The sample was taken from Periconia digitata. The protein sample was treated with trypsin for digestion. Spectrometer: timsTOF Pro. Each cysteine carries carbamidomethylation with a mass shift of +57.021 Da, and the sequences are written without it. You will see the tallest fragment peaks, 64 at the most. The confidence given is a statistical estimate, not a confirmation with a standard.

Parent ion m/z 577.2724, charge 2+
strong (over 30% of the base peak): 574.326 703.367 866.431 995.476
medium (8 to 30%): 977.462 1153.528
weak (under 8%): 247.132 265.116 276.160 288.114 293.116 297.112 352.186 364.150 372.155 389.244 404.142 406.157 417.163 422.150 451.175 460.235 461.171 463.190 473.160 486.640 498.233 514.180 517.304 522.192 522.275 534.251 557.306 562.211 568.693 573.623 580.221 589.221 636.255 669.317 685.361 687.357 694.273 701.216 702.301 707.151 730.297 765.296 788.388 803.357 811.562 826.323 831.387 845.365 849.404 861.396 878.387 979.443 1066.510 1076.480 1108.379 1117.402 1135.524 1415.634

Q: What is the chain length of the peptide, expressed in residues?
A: Length: 10 residues.

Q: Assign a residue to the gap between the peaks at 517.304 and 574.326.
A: The observed gap, 57.022, agrees with the residue mass of glycine (G), 57.021.

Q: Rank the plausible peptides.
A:
  SAEYEGQITR, 99%

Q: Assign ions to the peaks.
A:
y2	276.160
b3	288.114
y6^2	352.186
int. AEY	364.150
y3	389.244
int. EYE-H2O	404.142
int. EYE	422.150
b4	451.175
y8^2	498.233
y4	517.304
y5-NH3	557.306
b5-H2O	562.211
y5	574.326
b5	580.221
y6-H2O	685.361
y6	703.367
b7	765.296
y7-NH3	849.404
y7	866.431
b8	878.387
y8-H2O	977.462
b9	979.443
y8	995.476
y9	1066.510

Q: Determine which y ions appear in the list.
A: y2, y3, y4, y5, y6, y7, y8 and y9.